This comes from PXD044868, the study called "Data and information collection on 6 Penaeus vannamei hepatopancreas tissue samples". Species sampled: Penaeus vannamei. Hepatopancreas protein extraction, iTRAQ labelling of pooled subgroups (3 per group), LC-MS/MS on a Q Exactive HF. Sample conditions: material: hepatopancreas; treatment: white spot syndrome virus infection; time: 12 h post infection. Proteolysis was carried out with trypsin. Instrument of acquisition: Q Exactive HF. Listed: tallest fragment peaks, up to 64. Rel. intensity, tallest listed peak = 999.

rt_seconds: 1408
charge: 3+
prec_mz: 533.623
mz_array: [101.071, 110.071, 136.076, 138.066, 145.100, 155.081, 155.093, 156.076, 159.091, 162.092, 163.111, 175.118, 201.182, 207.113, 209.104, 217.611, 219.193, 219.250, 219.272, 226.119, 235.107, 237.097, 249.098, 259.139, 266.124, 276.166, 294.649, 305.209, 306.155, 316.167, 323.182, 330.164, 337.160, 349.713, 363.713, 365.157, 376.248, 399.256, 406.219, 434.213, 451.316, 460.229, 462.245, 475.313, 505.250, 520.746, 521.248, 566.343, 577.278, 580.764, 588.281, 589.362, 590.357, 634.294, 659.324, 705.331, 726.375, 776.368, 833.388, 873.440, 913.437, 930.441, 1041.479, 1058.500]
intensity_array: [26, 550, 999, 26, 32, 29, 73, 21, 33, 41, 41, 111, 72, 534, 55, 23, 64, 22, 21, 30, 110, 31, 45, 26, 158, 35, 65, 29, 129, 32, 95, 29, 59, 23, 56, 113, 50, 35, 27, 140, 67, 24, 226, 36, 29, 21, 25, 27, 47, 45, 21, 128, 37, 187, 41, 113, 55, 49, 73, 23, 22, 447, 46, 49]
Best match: (+304.21)-AVNHFC(+57.02)DK(+304.21) (high, 90%)
Elemental formula: C56[13C]14H111N19[15N]2O19S | Matched intensity: 17% | Protein: protein-glutamine gamma-glutamyltransferase (B6CGM1) | Protein positions: 65-72 | Observed mass: 1597.847 Da | Cleavage: one end was not made by the enzyme
Fragment ions: y1 451.316, y2 566.343, y3 726.375, y4 873.440, b1 376.248, b2 475.313, b3 589.362, b4++ 363.713, imm. H 110.071, tag ion 305.209